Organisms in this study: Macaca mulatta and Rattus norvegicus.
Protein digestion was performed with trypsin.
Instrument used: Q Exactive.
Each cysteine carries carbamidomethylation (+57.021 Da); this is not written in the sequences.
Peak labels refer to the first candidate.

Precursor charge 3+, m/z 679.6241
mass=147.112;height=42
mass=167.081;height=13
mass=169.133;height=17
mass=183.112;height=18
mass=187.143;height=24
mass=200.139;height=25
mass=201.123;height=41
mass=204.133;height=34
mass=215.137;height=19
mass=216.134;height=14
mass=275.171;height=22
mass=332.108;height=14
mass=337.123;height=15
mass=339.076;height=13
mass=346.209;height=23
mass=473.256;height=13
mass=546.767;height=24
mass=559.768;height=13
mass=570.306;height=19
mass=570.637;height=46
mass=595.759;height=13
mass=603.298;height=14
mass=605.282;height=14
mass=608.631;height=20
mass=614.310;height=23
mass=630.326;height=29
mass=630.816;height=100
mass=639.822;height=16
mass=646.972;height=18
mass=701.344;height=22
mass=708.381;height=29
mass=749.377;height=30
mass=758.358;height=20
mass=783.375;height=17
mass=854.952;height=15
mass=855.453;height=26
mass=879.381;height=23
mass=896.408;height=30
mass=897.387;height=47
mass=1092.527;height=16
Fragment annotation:
147.112  y1+
204.133  y2+
275.171  y3+
346.209  y4+
701.344  y7+
758.358  y8+
749.377  b6+
473.256  b8++
595.759  y12-H3PO4++
646.972  parent-H3PO4+++
Proposed sequence: KFSKEEPVS[+79.9663]S[+79.9663]GPEEAAGK (prob. 90%)
PTMs: phosphorylation on S9 and phosphorylation on S10
Precursor mass error: -1.8 ppm
Cleavages seen: 8 of 17
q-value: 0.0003
Protein: Nucleolar protein 56 (NOP56, F6R553)
Position in protein: 561-578